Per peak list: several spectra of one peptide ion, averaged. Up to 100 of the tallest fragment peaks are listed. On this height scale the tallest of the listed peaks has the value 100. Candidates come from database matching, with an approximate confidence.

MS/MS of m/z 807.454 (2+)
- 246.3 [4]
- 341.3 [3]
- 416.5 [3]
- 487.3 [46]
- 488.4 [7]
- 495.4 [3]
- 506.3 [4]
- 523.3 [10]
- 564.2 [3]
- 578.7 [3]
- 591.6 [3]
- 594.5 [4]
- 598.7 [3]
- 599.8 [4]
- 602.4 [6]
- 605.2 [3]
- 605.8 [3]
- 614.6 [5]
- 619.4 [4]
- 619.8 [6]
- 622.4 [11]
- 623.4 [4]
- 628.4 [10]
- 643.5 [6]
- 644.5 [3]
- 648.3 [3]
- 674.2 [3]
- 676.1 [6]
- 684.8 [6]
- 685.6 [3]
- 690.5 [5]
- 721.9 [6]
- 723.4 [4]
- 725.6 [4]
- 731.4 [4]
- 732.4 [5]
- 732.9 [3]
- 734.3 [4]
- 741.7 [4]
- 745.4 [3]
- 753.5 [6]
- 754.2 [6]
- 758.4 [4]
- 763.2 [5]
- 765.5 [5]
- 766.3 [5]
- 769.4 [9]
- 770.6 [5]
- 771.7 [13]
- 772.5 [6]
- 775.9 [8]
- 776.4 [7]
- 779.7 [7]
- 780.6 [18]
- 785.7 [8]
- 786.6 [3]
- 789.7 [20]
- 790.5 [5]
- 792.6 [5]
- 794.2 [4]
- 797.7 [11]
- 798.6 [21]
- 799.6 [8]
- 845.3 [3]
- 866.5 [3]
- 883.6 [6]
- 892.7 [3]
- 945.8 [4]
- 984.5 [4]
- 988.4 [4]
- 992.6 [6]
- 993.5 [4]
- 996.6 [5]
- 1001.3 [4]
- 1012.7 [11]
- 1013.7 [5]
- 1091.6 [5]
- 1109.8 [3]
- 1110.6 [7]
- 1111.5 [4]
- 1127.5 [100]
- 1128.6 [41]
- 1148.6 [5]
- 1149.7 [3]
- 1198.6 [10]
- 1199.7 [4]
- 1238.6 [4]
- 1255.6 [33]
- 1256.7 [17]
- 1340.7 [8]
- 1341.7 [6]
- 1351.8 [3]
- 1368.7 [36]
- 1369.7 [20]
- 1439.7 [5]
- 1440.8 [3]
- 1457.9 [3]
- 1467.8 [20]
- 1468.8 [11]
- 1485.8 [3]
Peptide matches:
1) RGPLVVFNEDAGIVK (prob. 99%)
PTMs: none | Chemical formula: C73H120N20O21 | Calculated mass: 1612.8937 Da | Intensity explained: 60% | Bond coverage: 10 of 14 | Protein match: Large ribosomal subunit protein uL4A (rpl402, P35679) | Position in protein: 205-219 | Residues whose order the peaks leave open: R1-V5
What each peak is:
246.3,y2
341.3,y3-H2O
487.3,y5
488.4,y5 13C
495.4,a5
506.3,b5-NH3
523.3,b5
602.4,y6
622.4,b6
623.4,b6 13C
628.4,b12²⁺
731.4,y7
769.4,b7
770.6,b7 13C
798.6,precursor-H2O²⁺
866.5,b8-NH3
883.6,b8
984.5,a9
1012.7,b9
1013.7,b9 13C
1091.6,y10
1110.6,b10-NH3
1111.5,b10-NH3 13C
1127.5,b10
1128.6,b10 13C
1198.6,b11
1199.7,b11 13C
1238.6,b12-NH3
1255.6,b12
1256.7,b12 13C
1340.7,a13
1368.7,b13
1369.7,b13 13C
1467.8,b14
1468.8,b14 13C

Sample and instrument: The sample was prepared from Schizosaccharomyces pombe. Ion dissociation was performed by CID. The fragment scans are low resolution (about ±0.5 m/z).